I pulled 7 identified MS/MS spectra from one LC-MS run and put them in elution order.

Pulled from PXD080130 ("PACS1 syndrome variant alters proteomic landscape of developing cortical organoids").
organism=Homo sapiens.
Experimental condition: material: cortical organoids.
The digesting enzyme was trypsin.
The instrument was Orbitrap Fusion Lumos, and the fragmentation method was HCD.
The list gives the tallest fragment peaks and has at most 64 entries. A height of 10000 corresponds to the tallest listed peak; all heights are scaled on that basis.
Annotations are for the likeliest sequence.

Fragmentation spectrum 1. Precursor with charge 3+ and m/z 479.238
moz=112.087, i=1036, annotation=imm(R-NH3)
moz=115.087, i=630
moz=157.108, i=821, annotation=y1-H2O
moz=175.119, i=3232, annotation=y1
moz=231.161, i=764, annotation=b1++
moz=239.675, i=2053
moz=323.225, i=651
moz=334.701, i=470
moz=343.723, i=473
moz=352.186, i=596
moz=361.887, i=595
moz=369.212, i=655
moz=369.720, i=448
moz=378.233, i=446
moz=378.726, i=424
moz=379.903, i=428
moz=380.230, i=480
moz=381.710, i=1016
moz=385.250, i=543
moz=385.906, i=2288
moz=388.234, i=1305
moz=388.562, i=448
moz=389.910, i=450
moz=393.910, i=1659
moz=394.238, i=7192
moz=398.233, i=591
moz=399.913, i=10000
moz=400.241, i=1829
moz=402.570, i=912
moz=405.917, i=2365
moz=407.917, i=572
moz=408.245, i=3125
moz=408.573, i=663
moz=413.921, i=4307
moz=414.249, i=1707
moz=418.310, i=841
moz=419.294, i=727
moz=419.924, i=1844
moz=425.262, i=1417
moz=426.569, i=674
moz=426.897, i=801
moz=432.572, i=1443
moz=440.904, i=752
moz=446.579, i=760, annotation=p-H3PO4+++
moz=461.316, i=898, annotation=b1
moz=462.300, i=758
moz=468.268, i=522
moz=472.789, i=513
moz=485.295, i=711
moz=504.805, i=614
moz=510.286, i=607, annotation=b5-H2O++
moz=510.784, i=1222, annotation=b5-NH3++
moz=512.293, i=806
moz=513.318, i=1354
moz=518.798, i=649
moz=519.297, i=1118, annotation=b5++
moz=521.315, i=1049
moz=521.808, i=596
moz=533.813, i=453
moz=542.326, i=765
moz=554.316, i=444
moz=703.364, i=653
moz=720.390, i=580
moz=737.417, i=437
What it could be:
#1 [TMTpro]-RRPS[Phospho]RGS[Phospho]R	90%
Explained intensity: 13%
Backbone bonds with an ion: 3 of 7
From protein: SWI/SNF-related matrix-associated actin-dependent regulator of chromatin subfamily A member 4 (SMARCA4, P51532)
Neutral mass: 1434.692 Da
Residues the ladder does not order: R2-R5, G6-S7

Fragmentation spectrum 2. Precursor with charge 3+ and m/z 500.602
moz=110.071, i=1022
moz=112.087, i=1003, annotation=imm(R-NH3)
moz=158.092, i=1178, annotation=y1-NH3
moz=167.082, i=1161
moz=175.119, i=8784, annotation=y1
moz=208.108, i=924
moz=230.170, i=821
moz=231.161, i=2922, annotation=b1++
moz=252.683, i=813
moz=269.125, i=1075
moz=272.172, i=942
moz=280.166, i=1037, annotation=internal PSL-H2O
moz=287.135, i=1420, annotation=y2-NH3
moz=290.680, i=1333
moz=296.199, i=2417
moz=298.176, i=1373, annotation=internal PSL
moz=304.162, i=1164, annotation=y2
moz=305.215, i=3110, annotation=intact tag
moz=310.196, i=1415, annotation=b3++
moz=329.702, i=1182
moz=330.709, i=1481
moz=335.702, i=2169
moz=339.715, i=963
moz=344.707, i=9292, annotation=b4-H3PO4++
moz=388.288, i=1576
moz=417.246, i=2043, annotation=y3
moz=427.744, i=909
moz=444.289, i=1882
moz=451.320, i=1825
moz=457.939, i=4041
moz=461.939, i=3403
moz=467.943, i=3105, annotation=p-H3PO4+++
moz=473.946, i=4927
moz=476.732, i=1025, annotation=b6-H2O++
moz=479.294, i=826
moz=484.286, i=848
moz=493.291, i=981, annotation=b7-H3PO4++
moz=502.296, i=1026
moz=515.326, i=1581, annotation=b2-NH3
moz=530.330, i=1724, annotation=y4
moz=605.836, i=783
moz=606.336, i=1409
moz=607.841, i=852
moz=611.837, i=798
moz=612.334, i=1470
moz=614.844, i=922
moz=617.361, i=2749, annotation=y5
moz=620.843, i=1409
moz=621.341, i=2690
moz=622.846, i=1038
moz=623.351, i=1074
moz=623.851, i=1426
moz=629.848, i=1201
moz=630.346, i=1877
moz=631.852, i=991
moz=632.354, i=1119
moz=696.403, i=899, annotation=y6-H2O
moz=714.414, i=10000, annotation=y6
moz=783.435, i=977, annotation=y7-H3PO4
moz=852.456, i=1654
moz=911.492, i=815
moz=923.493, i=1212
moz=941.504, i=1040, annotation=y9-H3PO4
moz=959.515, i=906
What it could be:
#1 [TMTpro]-RASS[Phospho]PSLIER	99%
Explained intensity: 49%
Backbone bonds with an ion: 8 of 9
From protein: Uncharacterized protein C1orf226 (C1orf226, A1L170)
Neutral mass: 1498.784 Da
Residues the ladder does not order: A2-S3

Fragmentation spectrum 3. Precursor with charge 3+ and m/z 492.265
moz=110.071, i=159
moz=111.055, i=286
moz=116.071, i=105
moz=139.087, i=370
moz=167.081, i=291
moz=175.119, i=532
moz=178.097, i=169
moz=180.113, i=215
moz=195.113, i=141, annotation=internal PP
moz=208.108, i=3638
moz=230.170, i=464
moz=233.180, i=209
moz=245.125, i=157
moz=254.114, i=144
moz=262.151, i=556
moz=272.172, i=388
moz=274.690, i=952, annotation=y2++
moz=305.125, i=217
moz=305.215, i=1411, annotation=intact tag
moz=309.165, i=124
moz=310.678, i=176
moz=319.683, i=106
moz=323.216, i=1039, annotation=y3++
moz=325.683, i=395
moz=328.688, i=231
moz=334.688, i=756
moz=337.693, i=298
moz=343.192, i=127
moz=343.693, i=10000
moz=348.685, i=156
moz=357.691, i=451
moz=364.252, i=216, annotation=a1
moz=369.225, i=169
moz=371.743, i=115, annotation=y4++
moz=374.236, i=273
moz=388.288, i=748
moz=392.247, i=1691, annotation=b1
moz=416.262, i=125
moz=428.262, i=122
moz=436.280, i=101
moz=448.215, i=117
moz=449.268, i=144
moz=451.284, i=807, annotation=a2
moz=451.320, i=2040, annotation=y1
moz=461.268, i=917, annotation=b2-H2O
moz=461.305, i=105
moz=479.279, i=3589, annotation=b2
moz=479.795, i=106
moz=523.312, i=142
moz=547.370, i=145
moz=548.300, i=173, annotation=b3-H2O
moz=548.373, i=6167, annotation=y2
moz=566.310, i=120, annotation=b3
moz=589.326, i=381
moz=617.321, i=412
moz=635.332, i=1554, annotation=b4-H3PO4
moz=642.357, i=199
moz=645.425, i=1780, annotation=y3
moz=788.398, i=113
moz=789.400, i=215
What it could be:
#1 [TMTpro]-SSSS[Phospho]PPPK[TMTpro]	98%
Explained intensity: 48%
Backbone bonds with an ion: 7 of 7
From protein: Serine/arginine repetitive matrix protein 2 (SRRM2, Q9UQ35)
Neutral mass: 1473.773 Da
Residues the ladder does not order: none

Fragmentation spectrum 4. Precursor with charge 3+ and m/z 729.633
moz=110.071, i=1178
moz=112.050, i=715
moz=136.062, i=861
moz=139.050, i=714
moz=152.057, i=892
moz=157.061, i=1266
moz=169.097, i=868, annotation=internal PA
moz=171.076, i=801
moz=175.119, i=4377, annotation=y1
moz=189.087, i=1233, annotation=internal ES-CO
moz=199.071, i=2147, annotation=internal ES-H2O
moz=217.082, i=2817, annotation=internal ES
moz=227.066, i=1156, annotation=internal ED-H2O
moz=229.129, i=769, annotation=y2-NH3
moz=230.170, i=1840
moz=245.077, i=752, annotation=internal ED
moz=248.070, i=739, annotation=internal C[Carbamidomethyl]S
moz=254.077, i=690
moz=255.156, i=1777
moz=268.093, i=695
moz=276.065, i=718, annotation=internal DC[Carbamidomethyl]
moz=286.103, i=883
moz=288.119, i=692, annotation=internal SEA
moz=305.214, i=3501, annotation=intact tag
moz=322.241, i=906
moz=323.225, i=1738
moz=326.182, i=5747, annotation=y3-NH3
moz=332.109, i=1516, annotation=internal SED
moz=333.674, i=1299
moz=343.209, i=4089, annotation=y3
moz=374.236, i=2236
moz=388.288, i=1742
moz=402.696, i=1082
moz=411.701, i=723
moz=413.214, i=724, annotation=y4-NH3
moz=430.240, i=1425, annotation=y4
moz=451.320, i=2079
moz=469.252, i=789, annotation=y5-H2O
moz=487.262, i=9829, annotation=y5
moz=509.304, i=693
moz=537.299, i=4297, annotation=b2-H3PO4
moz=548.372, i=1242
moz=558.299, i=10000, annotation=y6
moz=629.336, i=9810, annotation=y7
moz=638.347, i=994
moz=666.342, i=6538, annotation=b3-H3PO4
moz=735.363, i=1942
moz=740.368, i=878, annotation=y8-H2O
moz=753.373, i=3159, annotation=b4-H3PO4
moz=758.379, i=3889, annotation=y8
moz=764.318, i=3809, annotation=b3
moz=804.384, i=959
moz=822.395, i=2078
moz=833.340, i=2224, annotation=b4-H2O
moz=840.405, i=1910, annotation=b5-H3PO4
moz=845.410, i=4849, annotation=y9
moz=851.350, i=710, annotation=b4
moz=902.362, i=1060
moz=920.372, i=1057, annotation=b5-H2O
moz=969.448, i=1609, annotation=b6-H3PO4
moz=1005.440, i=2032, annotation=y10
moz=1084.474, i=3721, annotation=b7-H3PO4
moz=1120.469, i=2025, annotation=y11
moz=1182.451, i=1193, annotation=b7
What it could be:
#1 [TMTpro]-S[Phospho]YESSEDC[Carbamidomethyl]SEAAGSPAR	99%
Explained intensity: 76%
Backbone bonds with an ion: 12 of 16
From protein: RNA demethylase ALKBH5 (ALKBH5, Q6P6C2)
Neutral mass: 2185.877 Da
Residues the ladder does not order: S1-E3, S5-E6, P15-A16

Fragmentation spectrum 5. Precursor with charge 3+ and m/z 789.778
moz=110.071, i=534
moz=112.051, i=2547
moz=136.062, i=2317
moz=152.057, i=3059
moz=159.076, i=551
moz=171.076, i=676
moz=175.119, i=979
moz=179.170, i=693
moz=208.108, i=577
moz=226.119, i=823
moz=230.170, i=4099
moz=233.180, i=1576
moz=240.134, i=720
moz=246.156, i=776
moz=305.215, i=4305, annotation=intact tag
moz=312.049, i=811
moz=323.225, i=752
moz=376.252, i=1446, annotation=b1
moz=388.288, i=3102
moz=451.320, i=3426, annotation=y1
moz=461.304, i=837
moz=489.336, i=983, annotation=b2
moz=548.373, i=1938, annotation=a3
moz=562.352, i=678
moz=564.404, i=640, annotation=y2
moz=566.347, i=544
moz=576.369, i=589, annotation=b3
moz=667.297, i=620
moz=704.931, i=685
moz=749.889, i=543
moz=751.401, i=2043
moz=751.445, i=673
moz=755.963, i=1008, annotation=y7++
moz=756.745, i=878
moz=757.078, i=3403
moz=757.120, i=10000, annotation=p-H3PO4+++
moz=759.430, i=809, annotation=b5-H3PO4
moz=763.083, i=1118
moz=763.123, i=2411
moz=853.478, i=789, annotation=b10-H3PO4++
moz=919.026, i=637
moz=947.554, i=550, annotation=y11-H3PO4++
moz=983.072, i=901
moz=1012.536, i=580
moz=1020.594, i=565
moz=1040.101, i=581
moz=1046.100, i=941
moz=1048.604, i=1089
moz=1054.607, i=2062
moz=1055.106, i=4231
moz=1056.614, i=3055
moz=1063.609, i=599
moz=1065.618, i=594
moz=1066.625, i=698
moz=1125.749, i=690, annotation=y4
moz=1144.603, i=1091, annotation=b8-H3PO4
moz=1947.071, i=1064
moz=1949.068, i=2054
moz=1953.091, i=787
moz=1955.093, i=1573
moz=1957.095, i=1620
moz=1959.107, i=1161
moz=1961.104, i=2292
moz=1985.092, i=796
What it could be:
#1 [TMTpro]-ALSNS[Phospho]NRDK[TMTpro]EIK[TMTpro]	95%
Explained intensity: 30%
Backbone bonds with an ion: 7 of 11
From protein: Serine/threonine-protein kinase MRCK beta (CDC42BPB, Q9Y5S2)
Neutral mass: 2366.312 Da
Residues the ladder does not order: N4-S5, N6-D8, K9-E10

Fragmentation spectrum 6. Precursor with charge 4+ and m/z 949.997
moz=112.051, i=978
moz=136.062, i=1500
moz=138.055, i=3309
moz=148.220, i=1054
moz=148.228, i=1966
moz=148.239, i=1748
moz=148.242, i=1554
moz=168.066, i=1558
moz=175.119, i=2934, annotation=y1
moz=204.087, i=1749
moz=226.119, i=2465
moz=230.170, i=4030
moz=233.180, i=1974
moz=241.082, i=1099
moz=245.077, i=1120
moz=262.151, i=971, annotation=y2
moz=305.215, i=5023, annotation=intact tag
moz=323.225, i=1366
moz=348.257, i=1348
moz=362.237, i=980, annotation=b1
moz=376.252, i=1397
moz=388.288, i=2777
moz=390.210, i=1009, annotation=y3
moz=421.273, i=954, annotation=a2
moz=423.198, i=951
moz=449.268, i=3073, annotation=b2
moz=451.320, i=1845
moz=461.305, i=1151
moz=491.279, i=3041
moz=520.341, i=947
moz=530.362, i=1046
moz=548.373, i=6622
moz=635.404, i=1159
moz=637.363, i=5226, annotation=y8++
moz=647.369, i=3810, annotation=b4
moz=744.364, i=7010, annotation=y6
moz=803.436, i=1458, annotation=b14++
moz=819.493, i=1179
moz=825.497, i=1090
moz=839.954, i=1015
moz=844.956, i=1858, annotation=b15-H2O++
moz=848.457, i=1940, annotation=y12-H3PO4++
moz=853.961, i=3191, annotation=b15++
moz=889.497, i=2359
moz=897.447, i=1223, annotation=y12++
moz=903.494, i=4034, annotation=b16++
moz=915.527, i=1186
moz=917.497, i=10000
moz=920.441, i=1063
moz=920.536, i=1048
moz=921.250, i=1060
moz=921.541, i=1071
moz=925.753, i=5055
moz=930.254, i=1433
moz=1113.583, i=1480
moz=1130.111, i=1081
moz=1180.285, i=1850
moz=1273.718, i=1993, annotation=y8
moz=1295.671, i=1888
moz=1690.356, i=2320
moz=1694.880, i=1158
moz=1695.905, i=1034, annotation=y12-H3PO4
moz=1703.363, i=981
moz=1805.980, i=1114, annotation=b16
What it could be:
#1 [TMTpro]-GSPTPPGPRPTAGQTVPTPQQS[Phospho]PK[TMTpro]PQEQSR	90%
Explained intensity: 36%
Backbone bonds with an ion: 12 of 29
From protein: Protein piccolo (PCLO, Q9Y6V0)
Neutral mass: 3795.959 Da
Residues the ladder does not order: P3-T4, P5-Q14, P17-T18, P19-S22, P23-K24, P25-E27

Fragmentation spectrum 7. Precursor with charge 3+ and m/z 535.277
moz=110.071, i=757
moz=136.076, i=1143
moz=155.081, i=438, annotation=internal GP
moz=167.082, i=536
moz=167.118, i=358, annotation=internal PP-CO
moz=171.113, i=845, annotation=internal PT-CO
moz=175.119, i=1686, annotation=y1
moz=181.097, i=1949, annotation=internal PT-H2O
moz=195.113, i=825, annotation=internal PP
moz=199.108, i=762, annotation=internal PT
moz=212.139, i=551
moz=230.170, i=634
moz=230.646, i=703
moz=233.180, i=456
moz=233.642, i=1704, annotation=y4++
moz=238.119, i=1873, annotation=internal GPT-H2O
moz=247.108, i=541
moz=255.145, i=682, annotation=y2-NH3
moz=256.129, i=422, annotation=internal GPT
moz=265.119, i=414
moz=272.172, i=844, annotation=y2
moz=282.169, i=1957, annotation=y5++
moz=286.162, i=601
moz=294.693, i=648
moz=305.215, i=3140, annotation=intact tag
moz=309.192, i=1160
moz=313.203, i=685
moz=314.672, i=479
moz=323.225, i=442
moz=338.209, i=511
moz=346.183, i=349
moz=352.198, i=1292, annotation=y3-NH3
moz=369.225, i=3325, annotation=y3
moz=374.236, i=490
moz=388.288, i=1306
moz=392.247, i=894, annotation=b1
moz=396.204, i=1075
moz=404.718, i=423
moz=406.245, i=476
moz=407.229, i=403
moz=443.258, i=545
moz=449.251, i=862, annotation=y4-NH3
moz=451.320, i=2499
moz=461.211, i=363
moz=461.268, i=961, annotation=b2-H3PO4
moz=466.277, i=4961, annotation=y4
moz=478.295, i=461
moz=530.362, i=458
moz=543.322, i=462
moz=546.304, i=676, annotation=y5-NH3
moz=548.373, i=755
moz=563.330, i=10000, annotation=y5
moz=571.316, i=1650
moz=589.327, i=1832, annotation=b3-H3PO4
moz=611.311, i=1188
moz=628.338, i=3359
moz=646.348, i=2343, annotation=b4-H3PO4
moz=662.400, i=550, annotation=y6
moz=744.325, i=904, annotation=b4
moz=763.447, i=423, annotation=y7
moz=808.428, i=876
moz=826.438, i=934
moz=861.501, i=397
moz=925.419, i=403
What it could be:
#1 [TMTpro]-SS[Phospho]QGPTVPPPPR	90%
#2 [TMTpro]-S[Phospho]SQGPTVPPPPR	10%
Localization is not certain.
Explained intensity: 61%
Backbone bonds with an ion: 9 of 11
From protein: Transmembrane protein 163 (TMEM163, Q8TC26)
Neutral mass: 1602.809 Da
Residues the ladder does not order: S2-G4